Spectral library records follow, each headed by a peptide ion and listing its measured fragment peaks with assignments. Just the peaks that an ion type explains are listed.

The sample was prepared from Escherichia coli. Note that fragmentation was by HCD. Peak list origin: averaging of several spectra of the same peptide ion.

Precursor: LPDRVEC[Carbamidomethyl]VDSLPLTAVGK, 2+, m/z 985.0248
147.113	20	y1
173.092	5	TA internal
183.149	17	a2
186.124	16	y2-H2O
187.107	4	y2-NH3
204.134	100	y2
211.144	19	b2
294.181	58	PLT-H2O internal
303.202	61	y3
312.191	28	PLT internal
374.239	41	y4
383.228	26	PLTA internal
475.287	41	y5
482.300	14	PLTAV internal
577.268	7	b10-H2O^2
581.341	4	b5
586.273	8	b10^2
633.811	6	b11-H2O^2
642.815	5	b11^2
667.413	6	y7-H2O
685.424	83	y7
691.343	6	b12^2
710.382	15	b6
789.403	8	b14-H2O^2
798.411	4	b14^2
798.507	4	y8
822.442	6	y15^2
824.921	6	b15-H2O^2
833.926	4	b15^2
870.413	4	b7
885.540	19	y9
941.484	4	a8
969.481	10	b8
976.018	11	precursor-H2O^2
976.519	15	precursor-NH3^2
1000.567	5	y10
1084.508	43	b9
1153.531	8	b10-H2O
1259.663	4	y12
1266.614	10	b11-H2O
1466.764	8	a13
1494.761	20	b13
1577.799	5	b14-H2O
1595.810	10	b14
1638.851	7	a15
1666.847	20	b15
1737.919	10	a16
1765.915	23	b16
1822.941	5	b17
ID confidence: almost certain, 99%

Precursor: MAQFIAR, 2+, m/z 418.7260
101.072	14	imm. Q
104.054	31	imm. M
112.088	6	imm. R-NH3
120.081	100	imm. F
158.093	23	y1-NH3
175.091	33	a2
175.119	60	y1
203.085	10	b2
229.130	6	y2-NH3
246.157	13	y2
359.241	15	y3
506.310	38	y4
617.342	13	y5-NH3
634.369	37	y5
705.405	37	y6
ID confidence: almost certain, 99%